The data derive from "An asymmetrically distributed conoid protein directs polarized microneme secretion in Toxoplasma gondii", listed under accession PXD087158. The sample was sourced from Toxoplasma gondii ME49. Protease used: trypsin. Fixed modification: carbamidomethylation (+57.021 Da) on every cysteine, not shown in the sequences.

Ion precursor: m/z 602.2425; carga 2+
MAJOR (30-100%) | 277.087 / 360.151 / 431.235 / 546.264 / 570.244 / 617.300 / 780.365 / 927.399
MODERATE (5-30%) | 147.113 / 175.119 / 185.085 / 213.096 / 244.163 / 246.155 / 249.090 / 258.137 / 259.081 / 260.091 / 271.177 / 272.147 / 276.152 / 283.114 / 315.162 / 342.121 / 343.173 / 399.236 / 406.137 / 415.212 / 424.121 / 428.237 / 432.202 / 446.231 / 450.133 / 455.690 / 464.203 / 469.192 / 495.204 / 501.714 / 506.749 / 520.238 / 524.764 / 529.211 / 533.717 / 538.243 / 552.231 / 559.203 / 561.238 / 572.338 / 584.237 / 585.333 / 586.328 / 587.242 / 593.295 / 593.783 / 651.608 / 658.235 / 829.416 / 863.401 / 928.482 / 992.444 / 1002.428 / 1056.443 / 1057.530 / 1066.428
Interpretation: M[Oxidation]EM[Oxidation]YADANAR
ID confidence: 0.99
Competing matches: none in contention
Chemical formula: C47H74N14O19S2 | Calculated mass: 1202.4696 Da | Backbone bonds with an ion: 8 of 9 | Observed mass: 1202.470 Da | Residues the ladder does not order: A7-N8
Fragment matches: y1 (175.119), y2 (246.155), a2 (249.090), b2 (277.087), y3-NH3 (343.173), b3 (424.121), y4 (431.235), y8-CH4SO^2+ (432.202), y8-NH3^2+ (455.690), y8^2+ (464.203), y5 (546.264), precursor-CH4SO^2+ (570.244), y6 (617.300), y7 (780.365), y8-CH4SO (863.401), y8 (927.399), y9-CH4SO (992.444), y9 (1056.443)